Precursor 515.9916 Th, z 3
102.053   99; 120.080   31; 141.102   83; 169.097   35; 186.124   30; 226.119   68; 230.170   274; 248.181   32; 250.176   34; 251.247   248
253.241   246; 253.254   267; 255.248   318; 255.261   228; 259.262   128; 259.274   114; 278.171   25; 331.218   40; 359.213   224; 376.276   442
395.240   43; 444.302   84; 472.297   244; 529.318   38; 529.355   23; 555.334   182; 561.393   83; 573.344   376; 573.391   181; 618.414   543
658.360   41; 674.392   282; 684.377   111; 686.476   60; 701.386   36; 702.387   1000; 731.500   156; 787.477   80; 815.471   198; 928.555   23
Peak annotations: immonium E at 102.053, whole tag at 230.170, a1 at 331.218, b1 at 359.213, y1 at 376.276, b3-H2O at 555.334, b3 at 573.344, a4 at 674.392, b4-H2O at 684.377, b4 at 702.387, a5 at 787.477, b5 at 815.471, b6 at 928.555
Sequence: [TMT6plex]-ETLEILIEK[TMT6plex] (0.85)
Error: +6.4 ppm; Backbone bonds with an ion: 6 of 8; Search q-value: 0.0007; Taxon: Mytilus galloprovincialis; Measured neutral mass: 1544.953 Da

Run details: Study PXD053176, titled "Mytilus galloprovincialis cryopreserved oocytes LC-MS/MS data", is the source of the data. The sample was taken from Mytilus galloprovincialis. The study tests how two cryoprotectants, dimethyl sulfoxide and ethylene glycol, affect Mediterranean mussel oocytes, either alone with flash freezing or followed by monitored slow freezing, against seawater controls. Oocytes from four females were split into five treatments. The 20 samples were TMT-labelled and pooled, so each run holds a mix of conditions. Sample details: material: oocytes; multiplexed conditions: seawater control, DMSO 1.5 M, ethylene glycol 1.5 M, each cryoprotectant with flash freezing or monitored slow freezing; fraction: 5. The protease used was trypsin. The instrument was LTQ Orbitrap Elite.